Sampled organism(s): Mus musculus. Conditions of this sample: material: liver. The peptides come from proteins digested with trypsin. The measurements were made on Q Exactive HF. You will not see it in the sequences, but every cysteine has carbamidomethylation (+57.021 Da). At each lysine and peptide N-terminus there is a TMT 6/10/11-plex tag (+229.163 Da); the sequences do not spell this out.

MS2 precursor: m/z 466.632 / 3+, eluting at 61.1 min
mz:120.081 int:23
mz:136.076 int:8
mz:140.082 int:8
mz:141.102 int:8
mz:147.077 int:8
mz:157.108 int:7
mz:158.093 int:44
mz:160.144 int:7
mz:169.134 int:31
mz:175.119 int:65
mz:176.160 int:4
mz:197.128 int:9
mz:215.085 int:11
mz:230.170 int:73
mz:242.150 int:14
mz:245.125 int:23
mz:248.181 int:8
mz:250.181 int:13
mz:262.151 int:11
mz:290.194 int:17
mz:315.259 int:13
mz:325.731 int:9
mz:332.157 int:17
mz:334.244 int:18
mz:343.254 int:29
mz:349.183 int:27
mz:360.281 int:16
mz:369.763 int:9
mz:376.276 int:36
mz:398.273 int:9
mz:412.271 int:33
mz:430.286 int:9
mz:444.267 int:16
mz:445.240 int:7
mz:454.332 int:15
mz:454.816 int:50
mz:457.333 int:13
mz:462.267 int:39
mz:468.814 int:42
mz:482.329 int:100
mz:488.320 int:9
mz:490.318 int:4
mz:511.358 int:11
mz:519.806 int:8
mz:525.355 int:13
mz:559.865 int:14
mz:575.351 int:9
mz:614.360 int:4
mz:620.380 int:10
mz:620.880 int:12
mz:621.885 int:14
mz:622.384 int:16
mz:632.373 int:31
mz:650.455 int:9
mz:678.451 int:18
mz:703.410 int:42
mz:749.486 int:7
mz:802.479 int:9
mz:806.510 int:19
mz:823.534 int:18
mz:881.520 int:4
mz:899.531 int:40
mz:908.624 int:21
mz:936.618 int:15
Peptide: LRPVAGLLSSR
Confidence: 99%
Modifications: only the fixed ones
Calculated monoisotopic mass: 1396.8717 Da
Explained intensity: 70%
Backbone bonds with an ion: 10 of 10
Protein: Phenylalanine-4-hydroxylase (Pah, P16331)
Species: Mus musculus
Neutral mass: 1396.874 Da
Matched peaks:
b2-NH3: 482.329
intact tag: 230.170
y1: 175.119
y1-NH3: 158.093
y7: 703.410
b7(2+): 468.814
y9: 899.531
y4: 462.267
b6(2+): 412.271
y6: 632.373
internal PV-CO: 169.134
b1: 343.254
y3: 349.183
y2-NH3: 245.125
a7: 908.624
b6-NH3: 806.510
b4-NH3: 678.451
b6: 823.534
y3-NH3: 332.157
b3-NH3(2+): 290.194
b7: 936.618
internal AGL: 242.150
b9-H2O(2+): 559.865
a1: 315.259
b8(2+): 525.355
b2(2+): 250.181
y2: 262.151
internal PV: 197.128
y5: 575.351
y8: 802.479
y10-NH3(2+): 519.806
b5-NH3: 749.486
y4-NH3: 445.240
y1-H2O: 157.108
y9-H2O: 881.520
y6-H2O: 614.360